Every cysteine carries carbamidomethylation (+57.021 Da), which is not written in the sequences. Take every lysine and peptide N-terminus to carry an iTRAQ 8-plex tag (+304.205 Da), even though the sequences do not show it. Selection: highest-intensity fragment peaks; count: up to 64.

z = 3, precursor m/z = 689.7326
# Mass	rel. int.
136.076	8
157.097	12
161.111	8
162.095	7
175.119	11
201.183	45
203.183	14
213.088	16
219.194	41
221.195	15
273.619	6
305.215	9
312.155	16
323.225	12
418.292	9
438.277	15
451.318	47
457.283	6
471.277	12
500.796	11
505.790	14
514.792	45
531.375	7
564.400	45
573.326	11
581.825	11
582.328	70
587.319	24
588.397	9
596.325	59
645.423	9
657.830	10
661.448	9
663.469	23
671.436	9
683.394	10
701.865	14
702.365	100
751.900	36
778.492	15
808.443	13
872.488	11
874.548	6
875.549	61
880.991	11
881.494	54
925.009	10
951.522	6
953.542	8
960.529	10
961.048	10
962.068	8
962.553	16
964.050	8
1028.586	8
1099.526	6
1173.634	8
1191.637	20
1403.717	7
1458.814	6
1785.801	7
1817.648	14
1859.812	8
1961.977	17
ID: FYEQRYRGVLK
Match confidence: firm, 99%
Other contenders: none
Elemental formula: C82[13C]14H151N25[15N]2O23; Theoretical neutral mass: 2066.1887 Da; Error: -6.1 ppm; Intensity explained: 28%; Cleavages seen: 7 of 10; Measured neutral mass: 2066.176 Da; Stretches of unproven order: Y2-Q4, R7-G8
Matched peaks:
136.08: immonium Y
305.22: intact tag
451.32: y1
505.79: b5-H2O++
514.79: b5++
564.40: y2
587.32: b6-H2O++
596.33: b6++
663.47: y3
808.44: y10++
872.49: b4
1028.59: b5
1173.63: b6-H2O
1191.64: b6

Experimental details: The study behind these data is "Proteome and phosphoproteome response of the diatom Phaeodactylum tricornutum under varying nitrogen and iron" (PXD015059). The origin of the sample is Phaeodactylum tricornutum. Spectra were acquired on LTQ Orbitrap Velos.